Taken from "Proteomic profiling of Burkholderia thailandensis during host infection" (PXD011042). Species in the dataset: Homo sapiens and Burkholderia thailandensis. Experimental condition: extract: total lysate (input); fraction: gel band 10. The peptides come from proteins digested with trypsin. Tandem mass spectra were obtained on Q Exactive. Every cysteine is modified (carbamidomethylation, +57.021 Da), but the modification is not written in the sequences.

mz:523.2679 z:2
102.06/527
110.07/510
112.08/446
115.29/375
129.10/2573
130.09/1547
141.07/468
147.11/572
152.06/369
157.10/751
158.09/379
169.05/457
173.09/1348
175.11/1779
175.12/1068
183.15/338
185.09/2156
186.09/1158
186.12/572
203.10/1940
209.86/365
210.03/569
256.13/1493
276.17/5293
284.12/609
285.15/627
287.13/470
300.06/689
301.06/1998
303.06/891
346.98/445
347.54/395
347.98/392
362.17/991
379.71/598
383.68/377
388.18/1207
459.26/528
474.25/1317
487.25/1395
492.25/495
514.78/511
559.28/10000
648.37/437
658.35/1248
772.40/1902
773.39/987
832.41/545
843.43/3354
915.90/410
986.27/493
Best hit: TTANVPADTR
How sure: 0.99
Elemental formula: C42H72N14O17
Monoisotopic mass: 1044.5200 Da
Precursor error: +1.2 ppm
Protein: Probable periplasmic serine endoprotease DegP-like (C7S16_1531, A0AAW9D0R3)
Protein positions: 68-77
Order taken from the database: P6-D8
Peaks accounted for: y1-NH3 at 158.09 | TA internal at 173.09 | a2 at 175.11 | y1 at 175.12 | b2-H2O at 185.09 | AN internal at 186.09 | b2 at 203.10 | b3-H2O at 256.13 | y2 at 276.17 | PAD internal at 284.12 | ANV internal at 285.15 | TAN internal at 287.13 | b4 at 388.18 | a5 at 459.26 | b5 at 487.25 | y5 at 559.28 | y6 at 658.35 | y7 at 772.40 | y8 at 843.43